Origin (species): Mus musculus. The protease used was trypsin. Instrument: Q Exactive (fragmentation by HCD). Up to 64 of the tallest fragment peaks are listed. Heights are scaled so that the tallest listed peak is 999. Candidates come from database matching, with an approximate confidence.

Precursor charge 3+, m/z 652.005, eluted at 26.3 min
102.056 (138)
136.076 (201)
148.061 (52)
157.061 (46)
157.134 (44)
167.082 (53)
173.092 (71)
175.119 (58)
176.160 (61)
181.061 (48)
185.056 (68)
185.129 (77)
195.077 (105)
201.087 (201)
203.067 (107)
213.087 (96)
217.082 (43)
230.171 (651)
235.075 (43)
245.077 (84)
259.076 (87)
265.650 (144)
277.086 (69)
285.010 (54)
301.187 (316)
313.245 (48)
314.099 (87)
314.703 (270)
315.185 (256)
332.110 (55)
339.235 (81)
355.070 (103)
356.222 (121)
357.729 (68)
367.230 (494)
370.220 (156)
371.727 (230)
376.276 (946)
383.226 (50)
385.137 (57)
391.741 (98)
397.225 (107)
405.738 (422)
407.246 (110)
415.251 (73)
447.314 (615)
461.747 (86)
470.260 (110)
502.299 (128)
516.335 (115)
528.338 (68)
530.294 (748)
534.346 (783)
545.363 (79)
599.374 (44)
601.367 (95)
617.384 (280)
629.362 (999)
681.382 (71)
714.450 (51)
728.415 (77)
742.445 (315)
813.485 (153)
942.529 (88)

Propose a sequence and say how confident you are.
(tmt)-HYVIAESDEM(ox)SAK(tmt)
Confidence in the match: high, 99%
Close rivals: none close

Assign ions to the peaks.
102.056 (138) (imm. E)
136.076 (201) (imm. Y)
148.061 (52) (?)
157.061 (46) (?)
157.134 (44) (internal IA-CO)
167.082 (53) (?)
173.092 (71) (internal AE-CO)
175.119 (58) (?)
176.160 (61) (?)
181.061 (48) (?)
185.056 (68) (internal SD-H2O)
185.129 (77) (internal IA)
195.077 (105) (?)
201.087 (201) (internal AE)
203.067 (107) (internal SD)
213.087 (96) (?)
217.082 (43) (internal ES)
230.171 (651) (whole tag)
235.075 (43) (internal M(ox)S)
245.077 (84) (internal DE)
259.076 (87) (internal EM(ox)-H2O)
265.650 (144) (b2^2)
277.086 (69) (internal EM(ox))
285.010 (54) (?)
301.187 (316) (?)
313.245 (48) (?)
314.099 (87) (internal ESD-H2O)
314.703 (270) (?)
315.185 (256) (b3^2)
332.110 (55) (internal ESD)
339.235 (81) (a1)
355.070 (103) (?)
356.222 (121) (?)
357.729 (68) (?)
367.230 (494) (b1)
370.220 (156) (?)
371.727 (230) (b4^2)
376.276 (946) (y1)
383.226 (50) (?)
385.137 (57) (?)
391.741 (98) (?)
397.225 (107) (?)
405.738 (422) (?)
407.246 (110) (b5^2)
415.251 (73) (?)
447.314 (615) (y2)
461.747 (86) (?)
470.260 (110) (?)
502.299 (128) (a2)
516.335 (115) (y3-H2O)
528.338 (68) (?)
530.294 (748) (b2)
534.346 (783) (y3)
545.363 (79) (?)
599.374 (44) (?)
601.367 (95) (a3)
617.384 (280) (y4-CH4SO)
629.362 (999) (b3)
681.382 (71) (y4)
714.450 (51) (a4)
728.415 (77) (?)
742.445 (315) (b4)
813.485 (153) (b5)
942.529 (88) (b6)

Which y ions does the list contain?
y1, y2, y3 and y4.

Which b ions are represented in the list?
b1, b2, b3, b4, b5 and b6.